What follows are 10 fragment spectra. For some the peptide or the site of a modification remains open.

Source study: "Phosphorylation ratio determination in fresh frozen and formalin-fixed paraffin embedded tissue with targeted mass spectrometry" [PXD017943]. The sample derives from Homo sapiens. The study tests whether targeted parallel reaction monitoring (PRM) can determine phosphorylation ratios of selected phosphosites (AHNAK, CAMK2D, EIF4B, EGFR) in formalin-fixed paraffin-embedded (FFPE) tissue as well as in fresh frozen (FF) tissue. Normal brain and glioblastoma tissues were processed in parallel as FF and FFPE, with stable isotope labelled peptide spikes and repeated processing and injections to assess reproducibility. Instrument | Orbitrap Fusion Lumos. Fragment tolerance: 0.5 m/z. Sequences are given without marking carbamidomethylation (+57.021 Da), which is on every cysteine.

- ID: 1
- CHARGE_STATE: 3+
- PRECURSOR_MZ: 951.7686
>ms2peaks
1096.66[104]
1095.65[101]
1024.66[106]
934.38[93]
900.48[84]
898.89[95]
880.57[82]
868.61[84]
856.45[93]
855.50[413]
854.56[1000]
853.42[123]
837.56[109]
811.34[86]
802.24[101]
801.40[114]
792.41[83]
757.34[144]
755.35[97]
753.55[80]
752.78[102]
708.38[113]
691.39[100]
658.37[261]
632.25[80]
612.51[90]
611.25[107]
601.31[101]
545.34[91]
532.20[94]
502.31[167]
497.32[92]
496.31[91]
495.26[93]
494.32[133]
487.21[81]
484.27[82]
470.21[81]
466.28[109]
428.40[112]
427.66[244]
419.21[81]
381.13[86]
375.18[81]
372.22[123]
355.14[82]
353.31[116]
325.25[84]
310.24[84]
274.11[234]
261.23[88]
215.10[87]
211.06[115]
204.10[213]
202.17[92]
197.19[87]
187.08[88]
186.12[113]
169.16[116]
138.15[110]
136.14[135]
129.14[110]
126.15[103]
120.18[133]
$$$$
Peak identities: -
Likeliest peptide: unassigned

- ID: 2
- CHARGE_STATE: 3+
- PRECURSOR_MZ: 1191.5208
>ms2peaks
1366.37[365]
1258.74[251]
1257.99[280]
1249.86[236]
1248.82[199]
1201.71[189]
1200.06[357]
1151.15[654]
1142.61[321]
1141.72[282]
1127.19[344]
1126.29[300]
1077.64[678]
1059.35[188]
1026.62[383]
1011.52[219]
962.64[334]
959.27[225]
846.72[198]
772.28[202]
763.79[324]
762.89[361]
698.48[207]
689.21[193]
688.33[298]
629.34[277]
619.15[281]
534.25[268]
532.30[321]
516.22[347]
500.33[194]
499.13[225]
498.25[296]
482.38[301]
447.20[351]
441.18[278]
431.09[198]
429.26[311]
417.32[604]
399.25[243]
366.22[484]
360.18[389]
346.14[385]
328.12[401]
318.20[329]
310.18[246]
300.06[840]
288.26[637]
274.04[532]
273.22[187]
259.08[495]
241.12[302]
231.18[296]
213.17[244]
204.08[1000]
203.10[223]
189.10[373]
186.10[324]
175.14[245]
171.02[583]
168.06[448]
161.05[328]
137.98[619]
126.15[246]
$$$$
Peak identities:
y1 +R	175.14
y2 +L	288.26
y3 +E	417.32
y4 +D	532.30
y5²⁺ +S	310.18
y20²⁺	1248.82
b2 +ST	189.10
b3 +E	318.20
b4 +E	447.20
b5 +S	534.25
b10	1077.64
y3-H2O	399.25
y6-H3PO4	688.33
y14-H3PO4²⁺	846.72
y19-H3PO4²⁺	1126.29
b5-H2O	516.22
a2	161.05
Likeliest peptide: STEESLSEDVFTESELS(+79.97)PIREELVS(+79.97)SDELR (confidence 75%) / STEESLSEDVFTESELS(+79.97)PIREELVSS(+79.97)DELR (confidence 5%) / STEESLSEDVFTES(+79.97)ELSPIREELVS(+79.97)SDELR (confidence 5%)
Protein match: Oxidation resistance protein 1 (OXR1, Q8N573); Protein positions: 330-359

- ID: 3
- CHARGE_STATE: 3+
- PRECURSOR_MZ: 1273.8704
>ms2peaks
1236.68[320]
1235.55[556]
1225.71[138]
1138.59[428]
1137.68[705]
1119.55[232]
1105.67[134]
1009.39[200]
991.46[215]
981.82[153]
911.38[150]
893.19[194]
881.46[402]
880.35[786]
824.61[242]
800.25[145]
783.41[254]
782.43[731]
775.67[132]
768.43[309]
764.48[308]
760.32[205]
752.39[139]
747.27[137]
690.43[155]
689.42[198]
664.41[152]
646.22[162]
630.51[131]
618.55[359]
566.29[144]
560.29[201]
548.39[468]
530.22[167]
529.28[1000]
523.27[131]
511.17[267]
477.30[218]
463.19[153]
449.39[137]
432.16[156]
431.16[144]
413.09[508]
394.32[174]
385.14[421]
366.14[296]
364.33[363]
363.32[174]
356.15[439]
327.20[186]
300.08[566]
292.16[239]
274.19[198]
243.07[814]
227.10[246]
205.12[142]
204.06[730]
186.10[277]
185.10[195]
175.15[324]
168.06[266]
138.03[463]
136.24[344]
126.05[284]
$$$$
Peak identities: -
Likeliest peptide: no peptide assigned

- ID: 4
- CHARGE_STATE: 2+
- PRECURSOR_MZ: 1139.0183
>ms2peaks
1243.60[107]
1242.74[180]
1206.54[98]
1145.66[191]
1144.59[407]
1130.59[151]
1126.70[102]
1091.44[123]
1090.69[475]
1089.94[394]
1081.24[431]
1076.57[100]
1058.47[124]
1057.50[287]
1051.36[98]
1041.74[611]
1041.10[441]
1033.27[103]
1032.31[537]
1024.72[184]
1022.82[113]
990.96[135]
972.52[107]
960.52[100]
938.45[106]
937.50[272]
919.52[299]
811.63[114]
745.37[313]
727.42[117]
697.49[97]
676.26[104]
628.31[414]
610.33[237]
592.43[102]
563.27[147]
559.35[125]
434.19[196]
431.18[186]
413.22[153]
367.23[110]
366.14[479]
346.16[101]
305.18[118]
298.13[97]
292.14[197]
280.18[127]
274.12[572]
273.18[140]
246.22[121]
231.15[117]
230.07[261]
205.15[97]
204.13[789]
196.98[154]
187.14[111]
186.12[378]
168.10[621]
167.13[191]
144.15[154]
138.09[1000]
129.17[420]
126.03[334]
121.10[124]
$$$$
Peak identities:
y3 +GTK	305.18
y4 +E	434.19
y5 +E	563.27
y6 +L	676.26
y11	1242.74
b4	431.18
b5 +K	559.35
y1-H2O	129.17
y2-H2O	230.07
y7-H3PO4	745.37
y9-H3PO4	960.52
y10-H3PO4	1057.50
y11-H3PO4	1144.59
b4-H2O	413.22
b6-H3PO4	628.31
b8-NH3	919.52
b9-H3PO4	937.50
parent-H3PO4²⁺	1089.94
b9-H3PO4 M+1	938.45
y11-H3PO4 M+1	1145.66
Likeliest peptide: EAETKS(+79.97)PLVSPSKS(+79.97)LEEGTK (confidence 80%) / EAETKS(+79.97)PLVSPS(+79.97)KSLEEGTK (confidence 20%)
Protein match: Beta-adducin (ADD2, P35612); Protein positions: 608-627

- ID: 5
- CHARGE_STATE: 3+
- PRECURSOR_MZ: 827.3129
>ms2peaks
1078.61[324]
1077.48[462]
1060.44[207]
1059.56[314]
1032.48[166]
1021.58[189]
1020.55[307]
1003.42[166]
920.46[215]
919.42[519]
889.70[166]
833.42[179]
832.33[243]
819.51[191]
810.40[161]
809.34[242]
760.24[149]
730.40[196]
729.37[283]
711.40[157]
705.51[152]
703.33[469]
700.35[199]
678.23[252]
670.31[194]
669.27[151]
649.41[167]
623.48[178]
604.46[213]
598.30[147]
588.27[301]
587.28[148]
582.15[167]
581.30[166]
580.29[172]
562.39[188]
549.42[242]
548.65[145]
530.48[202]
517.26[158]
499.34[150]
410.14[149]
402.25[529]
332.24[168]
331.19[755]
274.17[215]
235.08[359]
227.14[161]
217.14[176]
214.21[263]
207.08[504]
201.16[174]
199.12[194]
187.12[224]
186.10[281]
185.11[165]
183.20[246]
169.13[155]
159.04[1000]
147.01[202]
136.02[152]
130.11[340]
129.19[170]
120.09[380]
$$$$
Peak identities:
y1 +K	147.01
y3 +PS	331.19
y4 +A	402.25
y5 +D	517.26
y6 +A	588.27
y7 +D	703.33
y8 +E	832.33
y9 +S	919.42
y10 +T	1020.55
y11 +G	1077.48
b2 +SF	235.08
b5 +FT(+79.97)D	678.23
y1-NH3	130.11
y10-NH3	1003.42
b5-H3PO4	580.29
b9-H3PO4	1032.48
a2	207.08
b2-H2O or y2-NH3	217.14
immonium F	120.09
immonium W	159.04
y9 M+1	920.46
y10 M+1	1021.58
y11 M+1	1078.61
Likeliest peptide: SFFT(+79.97)DGS(+79.97)LDSWGTSEDADAPSK (confidence 55%) / SFFTDGS(+79.97)LDS(+79.97)WGTSEDADAPSK (confidence 20%) / SFFT(+79.97)DGSLDS(+79.97)WGTSEDADAPSK (confidence 10%) / S(+79.97)FFTDGS(+79.97)LDSWGTSEDADAPSK (confidence 5%)
Protein match: Rho GTPase-activating protein 23 (ARHGAP23, Q9P227); Protein positions: 653-674

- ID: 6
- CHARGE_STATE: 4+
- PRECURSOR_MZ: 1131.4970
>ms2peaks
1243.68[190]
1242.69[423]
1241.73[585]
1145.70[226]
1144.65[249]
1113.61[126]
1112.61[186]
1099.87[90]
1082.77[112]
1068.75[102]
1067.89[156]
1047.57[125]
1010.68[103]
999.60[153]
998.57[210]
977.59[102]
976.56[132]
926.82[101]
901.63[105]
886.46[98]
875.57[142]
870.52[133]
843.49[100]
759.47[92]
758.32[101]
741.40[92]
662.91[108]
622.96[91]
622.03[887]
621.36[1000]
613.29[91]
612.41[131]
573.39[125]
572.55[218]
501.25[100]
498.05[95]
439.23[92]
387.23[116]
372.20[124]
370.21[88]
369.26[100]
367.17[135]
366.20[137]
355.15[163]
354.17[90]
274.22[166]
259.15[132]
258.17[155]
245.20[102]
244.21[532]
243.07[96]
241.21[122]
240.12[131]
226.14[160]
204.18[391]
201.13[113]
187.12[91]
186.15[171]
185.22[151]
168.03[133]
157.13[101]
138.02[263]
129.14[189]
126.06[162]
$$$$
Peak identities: -
Likeliest peptide: none found

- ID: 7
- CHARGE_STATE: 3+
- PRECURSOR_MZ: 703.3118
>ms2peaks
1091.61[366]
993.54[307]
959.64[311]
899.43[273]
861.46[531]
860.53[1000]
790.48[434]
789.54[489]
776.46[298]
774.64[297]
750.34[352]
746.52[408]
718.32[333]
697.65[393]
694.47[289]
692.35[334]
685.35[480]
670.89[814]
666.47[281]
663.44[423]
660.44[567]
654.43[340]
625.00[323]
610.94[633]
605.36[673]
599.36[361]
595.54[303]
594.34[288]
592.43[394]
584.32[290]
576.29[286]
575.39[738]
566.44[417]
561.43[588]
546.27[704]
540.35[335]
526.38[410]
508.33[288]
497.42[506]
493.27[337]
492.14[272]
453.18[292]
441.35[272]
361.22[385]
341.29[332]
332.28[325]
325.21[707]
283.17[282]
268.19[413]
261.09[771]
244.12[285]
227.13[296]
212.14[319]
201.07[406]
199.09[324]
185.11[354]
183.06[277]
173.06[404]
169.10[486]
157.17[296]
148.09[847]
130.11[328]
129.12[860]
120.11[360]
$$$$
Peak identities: -
Likeliest peptide: unknown

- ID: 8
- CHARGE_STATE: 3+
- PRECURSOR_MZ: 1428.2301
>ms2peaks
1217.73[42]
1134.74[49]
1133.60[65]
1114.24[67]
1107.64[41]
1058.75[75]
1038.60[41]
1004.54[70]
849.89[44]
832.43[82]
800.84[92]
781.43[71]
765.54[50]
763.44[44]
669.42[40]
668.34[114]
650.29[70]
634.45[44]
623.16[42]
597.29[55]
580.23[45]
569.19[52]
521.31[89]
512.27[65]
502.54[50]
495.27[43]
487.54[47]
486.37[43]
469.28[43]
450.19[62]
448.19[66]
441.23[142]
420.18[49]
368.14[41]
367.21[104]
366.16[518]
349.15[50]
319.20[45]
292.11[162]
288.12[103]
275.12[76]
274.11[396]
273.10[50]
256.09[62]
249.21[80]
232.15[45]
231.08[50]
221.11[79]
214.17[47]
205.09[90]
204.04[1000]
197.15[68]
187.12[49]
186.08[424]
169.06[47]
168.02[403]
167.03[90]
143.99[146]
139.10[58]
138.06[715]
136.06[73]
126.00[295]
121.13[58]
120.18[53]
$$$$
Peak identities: -
Likeliest peptide: none found

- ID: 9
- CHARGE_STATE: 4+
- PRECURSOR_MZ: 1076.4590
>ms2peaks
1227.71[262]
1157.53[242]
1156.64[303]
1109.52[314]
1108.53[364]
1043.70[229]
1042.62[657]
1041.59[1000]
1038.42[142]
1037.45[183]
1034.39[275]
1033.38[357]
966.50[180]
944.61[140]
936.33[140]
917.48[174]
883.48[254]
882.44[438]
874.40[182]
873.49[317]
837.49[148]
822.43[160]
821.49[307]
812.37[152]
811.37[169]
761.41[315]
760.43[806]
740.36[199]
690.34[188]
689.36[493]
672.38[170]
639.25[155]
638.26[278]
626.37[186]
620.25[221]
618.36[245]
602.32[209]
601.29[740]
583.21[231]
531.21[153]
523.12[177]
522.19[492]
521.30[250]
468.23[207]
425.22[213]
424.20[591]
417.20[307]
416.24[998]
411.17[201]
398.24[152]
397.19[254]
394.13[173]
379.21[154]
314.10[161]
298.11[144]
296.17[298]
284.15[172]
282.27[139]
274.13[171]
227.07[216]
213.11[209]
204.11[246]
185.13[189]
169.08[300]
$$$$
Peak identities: -
Likeliest peptide: unknown

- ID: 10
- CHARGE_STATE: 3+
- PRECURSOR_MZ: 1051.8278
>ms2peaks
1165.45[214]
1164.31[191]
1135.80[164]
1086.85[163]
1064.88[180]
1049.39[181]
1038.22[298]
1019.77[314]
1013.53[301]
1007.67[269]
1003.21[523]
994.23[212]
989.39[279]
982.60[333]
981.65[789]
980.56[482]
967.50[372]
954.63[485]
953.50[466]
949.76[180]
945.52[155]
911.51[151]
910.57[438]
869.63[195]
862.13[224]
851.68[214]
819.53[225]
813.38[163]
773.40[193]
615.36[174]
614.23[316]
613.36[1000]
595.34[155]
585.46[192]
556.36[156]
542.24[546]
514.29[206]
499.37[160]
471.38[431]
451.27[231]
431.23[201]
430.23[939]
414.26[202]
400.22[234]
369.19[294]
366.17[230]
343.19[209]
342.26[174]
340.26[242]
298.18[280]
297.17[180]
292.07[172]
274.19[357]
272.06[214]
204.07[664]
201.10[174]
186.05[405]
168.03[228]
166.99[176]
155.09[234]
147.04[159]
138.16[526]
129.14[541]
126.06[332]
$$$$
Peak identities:
y1 +K	147.04
y4 +PGE	430.23
y9	967.50
y11 +PT	1165.45
b4	400.22
b5 +A	471.38
b6 +A	542.24
b6²⁺	272.06
b7 +A	613.36
b10 +PTV	910.57
b11 +A	981.65
b13 +PG	1135.80
y1-H2O	129.14
y5-H3PO4	499.37
y9-H3PO4	869.63
b7-H2O	595.34
y16²⁺ or b19²⁺	862.13
y21-H3PO4²⁺ or y20²⁺	1038.22
y4 M+1	431.23
b7 M+1	614.23
b11 M+1	982.60
Likeliest peptide: KAEAAAAPTVAPGPAQPGHVS(+79.97)PTPATTS(+79.97)PGEK (confidence 60%) / KAEAAAAPTVAPGPAQPGHVSPT(+79.97)PATTS(+79.97)PGEK (confidence 25%) / anything else (confidence 15%)
Protein match: Numb-like protein (NUMBL, Q9Y6R0); Protein positions: 243-274